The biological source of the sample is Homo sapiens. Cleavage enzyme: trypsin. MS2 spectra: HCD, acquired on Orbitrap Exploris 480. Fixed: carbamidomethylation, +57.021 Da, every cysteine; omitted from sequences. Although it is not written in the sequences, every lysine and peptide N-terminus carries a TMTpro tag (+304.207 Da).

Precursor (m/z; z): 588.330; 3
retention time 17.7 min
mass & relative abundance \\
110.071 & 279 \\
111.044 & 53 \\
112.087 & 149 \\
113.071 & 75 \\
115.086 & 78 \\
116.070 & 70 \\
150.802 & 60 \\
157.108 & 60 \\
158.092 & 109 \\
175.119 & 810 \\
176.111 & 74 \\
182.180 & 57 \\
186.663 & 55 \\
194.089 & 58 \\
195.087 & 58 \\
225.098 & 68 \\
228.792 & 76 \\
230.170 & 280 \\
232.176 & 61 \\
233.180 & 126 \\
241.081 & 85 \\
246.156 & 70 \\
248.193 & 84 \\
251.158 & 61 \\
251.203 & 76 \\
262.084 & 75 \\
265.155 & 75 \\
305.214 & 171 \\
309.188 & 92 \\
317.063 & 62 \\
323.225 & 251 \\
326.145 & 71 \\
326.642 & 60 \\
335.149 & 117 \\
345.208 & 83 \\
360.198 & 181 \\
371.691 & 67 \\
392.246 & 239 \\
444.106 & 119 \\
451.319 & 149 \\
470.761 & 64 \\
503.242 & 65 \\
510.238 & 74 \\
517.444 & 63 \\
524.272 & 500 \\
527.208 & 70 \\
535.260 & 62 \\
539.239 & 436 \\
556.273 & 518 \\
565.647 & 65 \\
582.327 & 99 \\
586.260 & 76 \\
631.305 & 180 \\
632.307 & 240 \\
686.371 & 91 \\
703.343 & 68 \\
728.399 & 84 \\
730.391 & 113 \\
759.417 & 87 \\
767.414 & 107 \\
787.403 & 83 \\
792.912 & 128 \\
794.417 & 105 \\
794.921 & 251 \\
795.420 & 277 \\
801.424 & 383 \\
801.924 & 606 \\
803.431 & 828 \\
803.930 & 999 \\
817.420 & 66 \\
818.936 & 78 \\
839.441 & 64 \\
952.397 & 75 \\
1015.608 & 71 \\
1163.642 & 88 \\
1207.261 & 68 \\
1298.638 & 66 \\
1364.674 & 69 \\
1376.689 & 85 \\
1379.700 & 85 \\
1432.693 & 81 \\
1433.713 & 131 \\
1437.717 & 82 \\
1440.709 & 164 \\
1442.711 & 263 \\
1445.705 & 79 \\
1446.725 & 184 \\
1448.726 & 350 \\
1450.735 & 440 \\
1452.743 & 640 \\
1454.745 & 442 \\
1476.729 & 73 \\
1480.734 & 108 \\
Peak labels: 175.119 y1 +R, 246.156 y2 +A, 360.198 y3 +N, 1163.642 y7, 582.327 y7(2+), 686.371 y9(2+) +HA, 392.246 b1 +S, 265.155 b2(2+) +H, 728.399 b4 +AQ, 759.417 b8(2+), 157.108 y1-H2O, 158.092 y1-NH3, 586.260 y5-NH3, 110.071 imm(H), 112.087 imm(R-NH3), 305.214 intact tag
Potential peptides:
- SHAQKNENAR: 0.90
Molecular formula: C61[13C]14H125N21[15N]4O23; Theoretical neutral mass: 1761.9731 Da; Intensity explained: 17%; Bonds covered: 7 of 9; Source protein: Myosin-9 (MYH9, P35579); Location: 1771-1780; Species: Homo sapiens; Observed mass: 1761.968 Da; Stretches of unproven order: K5-E7